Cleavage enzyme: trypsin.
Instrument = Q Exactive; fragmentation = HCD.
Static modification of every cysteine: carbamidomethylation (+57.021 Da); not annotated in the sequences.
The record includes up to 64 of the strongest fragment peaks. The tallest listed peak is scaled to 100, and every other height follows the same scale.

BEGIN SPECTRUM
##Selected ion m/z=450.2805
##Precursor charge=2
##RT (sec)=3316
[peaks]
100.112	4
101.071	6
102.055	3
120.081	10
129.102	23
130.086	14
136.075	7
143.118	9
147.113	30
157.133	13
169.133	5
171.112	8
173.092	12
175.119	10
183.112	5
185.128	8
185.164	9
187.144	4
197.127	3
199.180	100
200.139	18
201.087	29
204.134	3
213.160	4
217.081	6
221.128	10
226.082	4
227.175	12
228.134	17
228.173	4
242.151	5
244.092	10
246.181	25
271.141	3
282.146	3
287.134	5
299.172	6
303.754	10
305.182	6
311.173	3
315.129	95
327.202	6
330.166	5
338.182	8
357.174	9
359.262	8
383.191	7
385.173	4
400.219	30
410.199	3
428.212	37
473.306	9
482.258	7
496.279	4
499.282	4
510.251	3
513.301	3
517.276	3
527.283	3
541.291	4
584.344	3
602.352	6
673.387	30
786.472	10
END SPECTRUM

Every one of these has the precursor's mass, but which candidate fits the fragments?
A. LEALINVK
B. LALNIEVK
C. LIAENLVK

LIAENLVK, labeled C.

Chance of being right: 99%
Marked peaks: 102.055 is immonium E; 129.102 is y1-H2O+; 130.086 is y1-NH3+; 147.113 is y1+; 199.180 is a2+; 227.175 is b2+; 246.181 is y2+; 315.129 is AEN internal; 327.202 is NLV internal; 357.174 is ENL internal; 359.262 is y3+; 428.212 is IAEN internal; 473.306 is y4+; 513.301 is a5+; 541.291 is b5+; 584.344 is y5-H2O+; 602.352 is y5+; 673.387 is y6+; 786.472 is y7+